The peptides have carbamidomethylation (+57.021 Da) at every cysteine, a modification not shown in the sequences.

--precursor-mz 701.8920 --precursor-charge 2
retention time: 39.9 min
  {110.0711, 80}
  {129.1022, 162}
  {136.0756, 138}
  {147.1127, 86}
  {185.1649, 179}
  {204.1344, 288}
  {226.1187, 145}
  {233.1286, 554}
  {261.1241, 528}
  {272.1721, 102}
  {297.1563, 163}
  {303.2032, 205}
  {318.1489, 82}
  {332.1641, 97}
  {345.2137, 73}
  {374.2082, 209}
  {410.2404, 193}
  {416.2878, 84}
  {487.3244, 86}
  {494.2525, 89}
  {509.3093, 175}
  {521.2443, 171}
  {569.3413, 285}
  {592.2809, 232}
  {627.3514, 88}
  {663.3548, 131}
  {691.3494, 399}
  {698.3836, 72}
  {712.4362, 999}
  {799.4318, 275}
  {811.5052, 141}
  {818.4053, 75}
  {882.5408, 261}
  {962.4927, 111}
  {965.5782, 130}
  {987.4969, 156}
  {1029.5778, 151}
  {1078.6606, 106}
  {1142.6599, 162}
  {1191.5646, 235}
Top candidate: PYLM[+15.9949]AVPQALVGK 99%
Elemental formula: C65H107N15O17S; Error: +0.3 ppm; Explained intensity: 80%; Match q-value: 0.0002; Measured neutral mass: 1401.769 Da; Residues the ladder does not order: P1-Y2, P7-Q8
Assignments:
129.10  y1-H2O+
136.08  immonium Y
147.11  y1+
204.13  y2+
226.12  internal PQ
233.13  a2+
261.12  b2+
297.16  internal PQA
303.20  y3+
318.15  internal M[+15.9949]AV
332.16  internal LM[+15.9949]A
374.21  b3+
410.24  internal PQAL
416.29  y4+
487.32  y5+
509.31  internal PQALV
521.24  b4+
592.28  b5+
627.35  b6-CH4SO+
663.35  a6+
691.35  b6+
712.44  y7+
811.51  y8+
882.54  y9+
965.58  y10-CH4SO+
987.50  b9+
1029.58  y10+
1078.66  y11-CH4SO+
1142.66  y11+

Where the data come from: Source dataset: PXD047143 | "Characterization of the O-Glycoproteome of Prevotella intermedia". The sample is from Prevotella intermedia ATCC 25611 = DSM 20706. Peptides were generated by digestion with trypsin. Instrument = Orbitrap Fusion Lumos.